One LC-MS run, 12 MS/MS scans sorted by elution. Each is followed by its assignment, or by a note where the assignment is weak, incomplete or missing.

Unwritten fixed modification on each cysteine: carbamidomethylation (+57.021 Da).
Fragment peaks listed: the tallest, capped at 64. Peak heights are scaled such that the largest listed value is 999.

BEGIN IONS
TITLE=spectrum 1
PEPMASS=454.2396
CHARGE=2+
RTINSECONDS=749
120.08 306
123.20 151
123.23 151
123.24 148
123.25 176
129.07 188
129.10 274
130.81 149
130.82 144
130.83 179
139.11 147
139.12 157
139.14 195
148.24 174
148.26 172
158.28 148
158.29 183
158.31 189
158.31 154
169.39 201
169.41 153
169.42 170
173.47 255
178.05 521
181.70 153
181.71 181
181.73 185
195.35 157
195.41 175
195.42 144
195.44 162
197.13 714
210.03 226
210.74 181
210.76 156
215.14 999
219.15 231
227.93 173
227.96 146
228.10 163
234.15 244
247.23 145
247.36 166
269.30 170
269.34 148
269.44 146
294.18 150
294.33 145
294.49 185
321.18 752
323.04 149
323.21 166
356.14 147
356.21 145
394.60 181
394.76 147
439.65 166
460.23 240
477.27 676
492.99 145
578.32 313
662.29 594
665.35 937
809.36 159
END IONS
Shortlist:
#1 EISTGVSSK (99%)
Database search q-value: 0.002
Interpreted peaks: {"234.15": "y2", "321.18": "y3", "477.27": "y5", "578.32": "y6", "665.35": "y7", "129.10": "y1-H2O", "215.14": "a2"}

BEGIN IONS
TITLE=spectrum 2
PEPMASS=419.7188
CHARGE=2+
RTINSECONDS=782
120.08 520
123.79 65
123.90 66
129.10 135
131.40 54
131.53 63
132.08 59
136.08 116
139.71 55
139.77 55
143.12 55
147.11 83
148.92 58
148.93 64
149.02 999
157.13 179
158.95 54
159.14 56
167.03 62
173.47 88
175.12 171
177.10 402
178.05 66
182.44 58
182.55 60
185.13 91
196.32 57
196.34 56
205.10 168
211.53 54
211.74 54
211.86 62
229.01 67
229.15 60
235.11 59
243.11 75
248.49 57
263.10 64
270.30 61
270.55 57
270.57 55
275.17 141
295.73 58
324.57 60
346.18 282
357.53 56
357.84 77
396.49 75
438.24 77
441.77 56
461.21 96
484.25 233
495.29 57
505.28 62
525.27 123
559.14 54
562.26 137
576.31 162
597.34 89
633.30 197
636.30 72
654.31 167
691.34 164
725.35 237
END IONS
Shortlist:
#1 LAESYGAK (99%)
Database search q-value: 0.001
Interpreted peaks: {"147.11": "y1", "275.17": "y3", "438.24": "y4", "525.27": "y5", "654.31": "y6", "725.35": "y7", "185.13": "b2", "129.10": "y1-H2O", "636.30": "y6-H2O", "157.13": "a2", "136.08": "immonium Y"}

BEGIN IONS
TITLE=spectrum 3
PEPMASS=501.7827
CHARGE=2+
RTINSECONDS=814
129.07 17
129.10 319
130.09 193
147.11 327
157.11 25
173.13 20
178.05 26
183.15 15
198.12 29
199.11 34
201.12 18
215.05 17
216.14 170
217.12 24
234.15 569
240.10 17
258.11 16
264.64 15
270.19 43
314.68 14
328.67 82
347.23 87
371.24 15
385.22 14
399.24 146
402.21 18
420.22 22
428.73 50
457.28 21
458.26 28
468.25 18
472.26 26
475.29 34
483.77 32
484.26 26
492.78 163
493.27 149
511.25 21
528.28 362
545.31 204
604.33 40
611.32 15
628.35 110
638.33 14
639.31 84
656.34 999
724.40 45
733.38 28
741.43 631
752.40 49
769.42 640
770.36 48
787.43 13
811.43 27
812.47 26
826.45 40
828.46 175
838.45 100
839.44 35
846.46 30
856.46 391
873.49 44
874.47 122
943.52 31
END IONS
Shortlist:
#1 RIEEQLSK (99%)
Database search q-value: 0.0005
Interpreted peaks: {"147.11": "y1", "234.15": "y2", "347.23": "y3", "475.29": "y4", "604.33": "y5", "733.38": "y6", "846.46": "y7", "270.19": "b2", "399.24": "b3", "528.28": "b4", "264.64": "b4^2+", "656.34": "b5", "328.67": "b5^2+", "769.42": "b6", "385.22": "b6^2+", "856.46": "b7", "428.73": "b7^2+", "129.10": "y1-H2O", "130.09": "y1-NH3", "216.14": "y2-H2O", "217.12": "y2-NH3", "457.28": "y4-H2O", "458.26": "y4-NH3", "511.25": "b4-NH3", "638.33": "b5-H2O", "639.31": "b5-NH3", "752.40": "b6-NH3", "838.45": "b7-H2O", "839.44": "b7-NH3", "420.22": "b7-NH3^2+", "371.24": "a3", "628.35": "a5", "741.43": "a6", "828.46": "a7", "492.78": "precursor-H2O^2+", "493.27": "precursor-NH3^2+", "173.13": "internal-LS-CO", "201.12": "internal-LS", "240.10": "internal-EQ-H2O", "258.11": "internal-EQ"}

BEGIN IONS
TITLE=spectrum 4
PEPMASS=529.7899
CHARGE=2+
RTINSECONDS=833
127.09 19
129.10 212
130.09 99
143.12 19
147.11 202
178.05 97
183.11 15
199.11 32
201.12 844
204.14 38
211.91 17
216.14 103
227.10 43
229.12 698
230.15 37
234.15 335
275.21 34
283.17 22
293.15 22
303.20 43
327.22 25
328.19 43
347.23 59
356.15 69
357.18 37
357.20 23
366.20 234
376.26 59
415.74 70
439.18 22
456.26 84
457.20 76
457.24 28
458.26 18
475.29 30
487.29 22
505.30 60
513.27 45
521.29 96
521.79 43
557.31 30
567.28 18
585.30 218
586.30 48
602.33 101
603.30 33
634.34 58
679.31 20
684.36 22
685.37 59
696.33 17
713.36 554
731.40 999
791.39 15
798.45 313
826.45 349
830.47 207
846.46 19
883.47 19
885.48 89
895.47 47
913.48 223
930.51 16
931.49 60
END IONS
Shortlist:
#1 DIVPEETKK (99%)
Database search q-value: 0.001
Interpreted peaks: {"147.11": "y1", "275.21": "y2", "376.26": "y3", "505.30": "y4", "634.34": "y5", "731.40": "y6", "366.20": "y6^2+", "830.47": "y7", "415.74": "y7^2+", "229.12": "b2", "328.19": "b3", "129.10": "y1-H2O", "130.09": "y1-NH3", "487.29": "y4-H2O", "357.20": "y6-H2O^2+", "201.12": "a2", "199.11": "internal-PE-CO", "227.10": "internal-PE", "230.15": "internal-TK", "356.15": "internal-PEE", "457.20": "internal-PEET"}

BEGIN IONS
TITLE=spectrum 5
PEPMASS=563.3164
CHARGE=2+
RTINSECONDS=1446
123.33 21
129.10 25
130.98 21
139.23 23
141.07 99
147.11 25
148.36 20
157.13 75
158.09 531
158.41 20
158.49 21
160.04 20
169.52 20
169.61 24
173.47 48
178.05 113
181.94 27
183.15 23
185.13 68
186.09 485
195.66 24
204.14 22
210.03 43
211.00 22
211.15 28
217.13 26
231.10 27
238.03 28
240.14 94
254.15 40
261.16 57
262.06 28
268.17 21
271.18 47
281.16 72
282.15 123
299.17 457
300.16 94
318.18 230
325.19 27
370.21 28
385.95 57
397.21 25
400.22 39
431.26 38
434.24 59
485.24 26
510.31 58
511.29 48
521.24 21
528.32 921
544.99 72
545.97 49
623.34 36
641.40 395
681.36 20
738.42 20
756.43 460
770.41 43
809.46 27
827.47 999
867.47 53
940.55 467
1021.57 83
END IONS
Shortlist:
#1 NALADLPLGGGK (99%)
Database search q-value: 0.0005
Interpreted peaks: {"147.11": "y1", "204.14": "y2", "261.16": "y3", "318.18": "y4", "431.26": "y5", "528.32": "y6", "641.40": "y7", "756.43": "y8", "827.47": "y9", "940.55": "y10", "186.09": "b2", "299.17": "b3", "370.21": "b4", "485.24": "b5", "129.10": "y1-H2O", "511.29": "y6-NH3", "738.42": "y8-H2O", "809.46": "y9-H2O", "281.16": "b3-H2O", "282.15": "b3-NH3", "158.09": "a2", "271.18": "a3", "157.13": "internal-AL-CO", "183.15": "internal-LP-CO", "185.13": "internal-AL", "211.15": "internal-LP", "268.17": "internal-PLG", "300.16": "internal-LAD", "325.19": "internal-PLGG", "397.21": "internal-ADLP"}

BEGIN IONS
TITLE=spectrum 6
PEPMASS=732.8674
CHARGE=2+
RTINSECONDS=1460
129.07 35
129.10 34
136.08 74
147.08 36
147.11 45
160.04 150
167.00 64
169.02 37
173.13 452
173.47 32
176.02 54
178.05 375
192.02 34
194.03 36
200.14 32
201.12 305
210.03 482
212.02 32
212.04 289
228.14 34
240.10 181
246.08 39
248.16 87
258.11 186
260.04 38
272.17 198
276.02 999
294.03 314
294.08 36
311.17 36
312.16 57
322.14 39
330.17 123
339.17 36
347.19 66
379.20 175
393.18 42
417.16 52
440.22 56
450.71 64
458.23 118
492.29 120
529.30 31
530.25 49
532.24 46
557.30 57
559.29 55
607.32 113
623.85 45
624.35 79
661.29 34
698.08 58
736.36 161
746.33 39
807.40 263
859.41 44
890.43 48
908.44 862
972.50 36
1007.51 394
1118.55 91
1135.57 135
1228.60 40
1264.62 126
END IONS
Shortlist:
#1 SLEQVTAEDIMTK (99%)
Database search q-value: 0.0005
Interpreted peaks: {"147.11": "y1", "248.16": "y2", "379.20": "y3", "492.29": "y4", "607.32": "y5", "736.36": "y6", "807.40": "y7", "908.44": "y8", "1007.51": "y9", "1135.57": "y10", "1264.62": "y11", "201.12": "b2", "330.17": "b3", "458.23": "b4", "557.30": "b5", "129.10": "y1-H2O", "890.43": "y8-H2O", "1118.55": "y10-NH3", "559.29": "y10-H2O^2+", "312.16": "b3-H2O", "440.22": "b4-H2O", "173.13": "a2", "529.30": "a5", "200.14": "internal-QV-CO", "228.14": "internal-QV", "240.10": "internal-EQ-H2O", "258.11": "internal-EQ", "417.16": "internal-TAED"}

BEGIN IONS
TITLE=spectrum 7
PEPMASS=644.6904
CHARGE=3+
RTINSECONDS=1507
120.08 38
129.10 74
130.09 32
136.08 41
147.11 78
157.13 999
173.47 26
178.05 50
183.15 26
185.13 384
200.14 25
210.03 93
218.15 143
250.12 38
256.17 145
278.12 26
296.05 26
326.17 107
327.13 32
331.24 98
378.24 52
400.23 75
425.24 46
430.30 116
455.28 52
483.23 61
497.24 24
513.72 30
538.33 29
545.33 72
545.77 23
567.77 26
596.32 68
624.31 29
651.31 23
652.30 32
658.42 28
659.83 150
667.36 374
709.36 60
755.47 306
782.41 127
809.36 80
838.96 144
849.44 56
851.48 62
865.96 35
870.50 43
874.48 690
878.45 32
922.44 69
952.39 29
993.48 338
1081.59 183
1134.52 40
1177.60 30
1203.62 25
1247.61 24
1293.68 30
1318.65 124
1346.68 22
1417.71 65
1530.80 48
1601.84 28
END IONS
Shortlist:
#1 AIAINRPDPNDPIDVLAK (99%)
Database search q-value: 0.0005
Interpreted peaks: {"147.11": "y1", "218.15": "y2", "331.24": "y3", "430.30": "y4", "545.33": "y5", "658.42": "y6", "755.47": "y7", "378.24": "y7^2+", "870.50": "y8", "1081.59": "y10", "1293.68": "y12", "782.41": "y14^2+", "838.96": "y15^2+", "874.48": "y16^2+", "185.13": "b2", "256.17": "b3", "851.48": "b8", "1177.60": "b11", "1601.84": "b15", "129.10": "y1-H2O", "130.09": "y1-NH3", "200.14": "y2-H2O", "865.96": "y16-NH3^2+", "157.13": "a2", "326.17": "internal-DPI", "327.13": "internal-DPN", "425.24": "internal-PIDV", "455.28": "internal-AINR", "483.23": "internal-NRPD", "538.33": "internal-PIDVL", "652.30": "internal-PNDPID"}

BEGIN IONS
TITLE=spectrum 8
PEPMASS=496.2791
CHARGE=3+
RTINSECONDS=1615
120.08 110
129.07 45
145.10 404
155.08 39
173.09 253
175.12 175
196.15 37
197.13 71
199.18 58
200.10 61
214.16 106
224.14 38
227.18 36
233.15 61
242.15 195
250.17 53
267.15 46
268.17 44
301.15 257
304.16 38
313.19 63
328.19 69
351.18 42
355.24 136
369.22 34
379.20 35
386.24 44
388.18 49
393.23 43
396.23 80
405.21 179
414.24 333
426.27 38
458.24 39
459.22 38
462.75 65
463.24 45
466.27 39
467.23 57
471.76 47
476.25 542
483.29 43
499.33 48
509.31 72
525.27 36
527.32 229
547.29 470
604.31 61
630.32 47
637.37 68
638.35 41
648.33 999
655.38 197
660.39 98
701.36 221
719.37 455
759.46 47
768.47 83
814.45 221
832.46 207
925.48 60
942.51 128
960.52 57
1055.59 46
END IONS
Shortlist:
#1 TAQLIQLATAATER (99%)
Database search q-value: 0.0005
Interpreted peaks: {"175.12": "y1", "304.16": "y2", "405.21": "y3", "476.25": "y4", "547.29": "y5", "648.33": "y6", "719.37": "y7", "832.46": "y8", "960.52": "y9", "173.09": "b2", "301.15": "b3", "414.24": "b4", "527.32": "b5", "655.38": "b6", "768.47": "b7", "388.18": "y3-NH3", "458.24": "y4-H2O", "459.22": "y4-NH3", "630.32": "y6-H2O", "701.36": "y7-H2O", "351.18": "y7-H2O^2+", "814.45": "y8-H2O", "942.51": "y9-H2O", "471.76": "y9-H2O^2+", "1055.59": "y10-H2O", "155.08": "b2-H2O", "396.23": "b4-H2O", "509.31": "b5-H2O", "637.37": "b6-H2O", "638.35": "b6-NH3", "145.10": "a2", "386.24": "a4", "499.33": "a5", "199.18": "internal-LI-CO", "200.10": "internal-AQ", "214.16": "internal-QL-CO", "227.18": "internal-LI", "242.15": "internal-QL", "313.19": "internal-AQL", "355.24": "internal-QLI", "426.27": "internal-AQLI", "483.29": "internal-QLIQ"}

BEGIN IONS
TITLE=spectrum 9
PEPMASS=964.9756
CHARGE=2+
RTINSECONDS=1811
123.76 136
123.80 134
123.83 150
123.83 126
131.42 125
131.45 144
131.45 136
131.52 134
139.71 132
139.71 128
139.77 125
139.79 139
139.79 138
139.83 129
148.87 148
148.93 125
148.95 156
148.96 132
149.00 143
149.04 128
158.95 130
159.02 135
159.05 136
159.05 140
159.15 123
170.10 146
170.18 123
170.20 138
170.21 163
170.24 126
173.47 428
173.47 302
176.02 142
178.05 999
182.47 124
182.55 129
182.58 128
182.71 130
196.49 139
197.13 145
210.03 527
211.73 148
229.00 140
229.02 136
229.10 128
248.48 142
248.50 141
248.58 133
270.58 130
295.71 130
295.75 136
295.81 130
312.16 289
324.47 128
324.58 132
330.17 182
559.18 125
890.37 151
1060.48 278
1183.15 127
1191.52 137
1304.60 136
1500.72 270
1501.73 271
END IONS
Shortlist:
#1 LDTVPVLMGIADCNPDAK (90%)
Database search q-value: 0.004
Interpreted peaks: {"890.37": "y8", "1060.48": "y10", "1191.52": "y11", "1304.60": "y12", "1500.72": "y14", "330.17": "b3", "312.16": "b3-H2O", "1501.73": "y14 isotope"}

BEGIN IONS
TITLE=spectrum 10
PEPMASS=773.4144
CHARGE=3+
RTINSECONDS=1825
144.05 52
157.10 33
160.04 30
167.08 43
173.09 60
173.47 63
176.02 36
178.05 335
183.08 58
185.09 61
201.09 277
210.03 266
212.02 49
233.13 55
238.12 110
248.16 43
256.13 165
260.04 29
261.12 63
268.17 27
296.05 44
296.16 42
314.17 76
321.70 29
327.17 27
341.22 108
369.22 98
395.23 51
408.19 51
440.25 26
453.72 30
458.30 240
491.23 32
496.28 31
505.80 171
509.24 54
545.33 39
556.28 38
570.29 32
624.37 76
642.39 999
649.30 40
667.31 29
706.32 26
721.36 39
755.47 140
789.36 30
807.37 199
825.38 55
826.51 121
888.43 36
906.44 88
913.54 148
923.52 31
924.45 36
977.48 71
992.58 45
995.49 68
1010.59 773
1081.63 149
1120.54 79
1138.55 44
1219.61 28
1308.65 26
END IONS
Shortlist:
#1 EALPYFTGTGTVAPSAIPSPLTK (99%)
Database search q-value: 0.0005
Interpreted peaks: {"248.16": "y2", "458.30": "y4", "545.33": "y5", "642.39": "y6", "321.70": "y6^2+", "755.47": "y7", "826.51": "y8", "913.54": "y9", "1010.59": "y10", "505.80": "y10^2+", "1081.63": "y11", "201.09": "b2", "314.17": "b3", "721.36": "b6", "1138.55": "b11", "1308.65": "b13", "624.37": "y6-H2O", "992.58": "y10-H2O", "183.08": "b2-H2O", "296.16": "b3-H2O", "556.28": "b5-H2O", "1120.54": "b11-H2O", "1219.61": "b12-H2O", "173.09": "a2", "157.10": "internal-PS-CO", "167.08": "internal-PS-H2O", "185.09": "internal-PS", "233.13": "internal-PY-CO", "238.12": "internal-APS-H2O", "256.13": "internal-APS", "261.12": "internal-PY", "268.17": "internal-VAP", "327.17": "internal-APSA", "369.22": "internal-TVAP", "395.23": "internal-IPSP", "408.19": "internal-PYF", "496.28": "internal-PSPLT", "509.24": "internal-PYFT", "667.31": "internal-PYFTGT"}

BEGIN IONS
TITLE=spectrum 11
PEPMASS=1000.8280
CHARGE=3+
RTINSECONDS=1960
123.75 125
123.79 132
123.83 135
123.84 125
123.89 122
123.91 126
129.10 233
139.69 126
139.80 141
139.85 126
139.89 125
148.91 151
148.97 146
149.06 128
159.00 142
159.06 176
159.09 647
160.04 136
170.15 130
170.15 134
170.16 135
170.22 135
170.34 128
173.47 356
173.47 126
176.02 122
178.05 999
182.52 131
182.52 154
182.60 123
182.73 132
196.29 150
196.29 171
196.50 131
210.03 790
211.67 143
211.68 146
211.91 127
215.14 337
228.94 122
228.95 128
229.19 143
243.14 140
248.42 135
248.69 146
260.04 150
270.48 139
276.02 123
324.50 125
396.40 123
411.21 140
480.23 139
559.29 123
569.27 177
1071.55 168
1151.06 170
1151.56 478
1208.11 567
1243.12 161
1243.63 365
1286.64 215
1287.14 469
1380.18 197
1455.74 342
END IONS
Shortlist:
#1 ELWSALCNGESGIKPITSFDTTAFEVK (60%)
Interpreted peaks: {"1455.74": "y13", "1151.06": "y21^2+", "1243.12": "y23^2+", "1286.64": "y24^2+", "243.14": "b2", "129.10": "y1-H2O", "411.21": "b3-H2O", "569.27": "b5-H2O", "215.14": "a2", "159.09": "immonium W", "1243.63": "y23^2+ isotope", "1287.14": "y24^2+ isotope"}

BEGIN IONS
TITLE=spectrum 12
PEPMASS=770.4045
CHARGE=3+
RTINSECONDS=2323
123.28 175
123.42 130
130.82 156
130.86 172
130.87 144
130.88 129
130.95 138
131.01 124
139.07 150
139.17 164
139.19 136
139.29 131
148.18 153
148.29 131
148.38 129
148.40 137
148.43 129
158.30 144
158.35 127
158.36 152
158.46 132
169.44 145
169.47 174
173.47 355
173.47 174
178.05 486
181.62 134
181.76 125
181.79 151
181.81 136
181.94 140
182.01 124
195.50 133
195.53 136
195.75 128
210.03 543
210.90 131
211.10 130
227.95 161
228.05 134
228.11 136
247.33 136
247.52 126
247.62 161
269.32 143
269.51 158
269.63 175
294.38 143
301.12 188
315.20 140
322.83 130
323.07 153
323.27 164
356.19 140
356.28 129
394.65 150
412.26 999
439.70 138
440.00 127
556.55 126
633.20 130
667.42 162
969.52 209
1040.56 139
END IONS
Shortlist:
#1 GNEIACIIVEAVAGNMGVVPPAK (90%)
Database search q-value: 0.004
Interpreted peaks: {"315.20": "y3", "412.26": "y4", "667.42": "y7", "969.52": "y10", "1040.56": "y11", "301.12": "b3"}

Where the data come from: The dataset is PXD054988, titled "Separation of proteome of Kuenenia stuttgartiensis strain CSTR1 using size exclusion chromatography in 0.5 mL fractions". The sample material stems from Candidatus Kuenenia stuttgartensis. French press lysis, SEC (Superdex 200, 100 mM ammonium bicarbonate), GAPDH internal standard, DTT/IAA, trypsin digestion, C18 desalting, nano-LC-MS/MS on Orbitrap Fusion, 60 min gradient. The peptides result from digestion with trypsin. Fragmentation was carried out by HCD, with Orbitrap Fusion as the instrument.